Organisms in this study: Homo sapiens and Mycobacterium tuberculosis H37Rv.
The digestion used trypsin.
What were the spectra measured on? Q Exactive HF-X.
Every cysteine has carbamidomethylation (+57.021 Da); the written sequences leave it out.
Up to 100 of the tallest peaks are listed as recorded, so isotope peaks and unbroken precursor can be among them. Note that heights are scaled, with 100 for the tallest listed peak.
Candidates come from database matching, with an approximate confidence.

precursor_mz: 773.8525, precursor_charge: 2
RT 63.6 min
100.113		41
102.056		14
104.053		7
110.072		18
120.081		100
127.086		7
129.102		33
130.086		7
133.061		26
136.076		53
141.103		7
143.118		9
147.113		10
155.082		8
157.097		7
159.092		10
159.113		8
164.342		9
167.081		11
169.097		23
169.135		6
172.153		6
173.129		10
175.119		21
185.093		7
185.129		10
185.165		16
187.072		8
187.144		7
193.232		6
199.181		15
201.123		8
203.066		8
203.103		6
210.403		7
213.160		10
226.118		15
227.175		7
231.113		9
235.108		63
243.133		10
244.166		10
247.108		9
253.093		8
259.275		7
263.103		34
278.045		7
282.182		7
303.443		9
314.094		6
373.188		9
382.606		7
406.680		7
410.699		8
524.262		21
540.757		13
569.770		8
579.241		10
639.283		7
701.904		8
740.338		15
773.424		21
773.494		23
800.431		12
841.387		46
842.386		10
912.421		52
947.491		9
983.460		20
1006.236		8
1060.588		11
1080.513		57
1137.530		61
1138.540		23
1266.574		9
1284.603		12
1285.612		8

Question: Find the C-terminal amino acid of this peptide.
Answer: Arginine (R).

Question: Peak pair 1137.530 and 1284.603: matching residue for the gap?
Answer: The peaks are 147.073 apart, matching phenylalanine (F) with residue mass 147.068.

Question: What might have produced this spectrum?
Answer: {"DFFGPAATTDWYR": "99%"}

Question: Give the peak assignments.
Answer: 120.081: immonium F | 127.086: int(GP-CO) | 136.076: immonium Y | 141.103: int(PA-CO) | 155.082: int(GP) | 159.092: immonium W | 169.097: int(PA) | 175.119: y1 | 185.093: int(TT-H2O) | 203.103: int(TT) | 226.118: int(GPA) | 235.108: a2 | 263.103: b2 | 373.188: int(FGPA) | 524.262: y3 | 540.757: y9++ | 639.283: y4 | 740.338: y5 | 841.387: y6 | 842.386: y6 M+1 | 912.421: y7 | 983.460: y8 | 1080.513: y9 | 1137.530: y10 | 1138.540: y10 M+1 | 1284.603: y11 | 1285.612: y11 M+1